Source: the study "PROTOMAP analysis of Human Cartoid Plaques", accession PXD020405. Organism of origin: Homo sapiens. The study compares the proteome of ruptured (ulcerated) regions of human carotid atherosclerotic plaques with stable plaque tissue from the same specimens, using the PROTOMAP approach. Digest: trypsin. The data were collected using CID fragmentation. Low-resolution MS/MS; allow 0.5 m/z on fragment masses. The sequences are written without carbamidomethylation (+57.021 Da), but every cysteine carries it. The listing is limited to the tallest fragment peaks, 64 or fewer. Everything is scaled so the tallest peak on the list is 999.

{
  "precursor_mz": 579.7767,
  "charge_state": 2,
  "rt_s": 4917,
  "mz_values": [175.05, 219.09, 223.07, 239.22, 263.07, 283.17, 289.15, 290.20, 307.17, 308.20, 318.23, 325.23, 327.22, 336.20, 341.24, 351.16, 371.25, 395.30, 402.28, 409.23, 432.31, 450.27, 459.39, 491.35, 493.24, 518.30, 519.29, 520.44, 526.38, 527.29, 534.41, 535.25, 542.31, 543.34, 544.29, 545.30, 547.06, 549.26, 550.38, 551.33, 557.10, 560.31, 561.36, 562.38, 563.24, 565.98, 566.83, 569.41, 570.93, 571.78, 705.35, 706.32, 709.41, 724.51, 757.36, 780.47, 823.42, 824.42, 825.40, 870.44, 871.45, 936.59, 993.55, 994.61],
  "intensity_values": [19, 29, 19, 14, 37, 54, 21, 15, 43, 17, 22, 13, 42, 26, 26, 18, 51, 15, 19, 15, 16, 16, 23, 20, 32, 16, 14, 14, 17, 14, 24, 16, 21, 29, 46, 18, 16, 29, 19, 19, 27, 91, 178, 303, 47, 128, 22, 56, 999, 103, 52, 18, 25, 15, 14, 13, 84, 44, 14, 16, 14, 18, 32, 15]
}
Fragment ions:
- y2, 289.15
- b3-H2O, 318.23
- b3, 336.20
- y4, 549.26
- parent-H2O(2+), 570.93
- y5, 709.41
- y6, 823.42
- y6 13C, 824.42
- y8, 993.55
- y8 13C, 994.61
Leading candidate: [+27.9949]-HGINCFINR, 0.70
Measured neutral mass: 1157.539 Da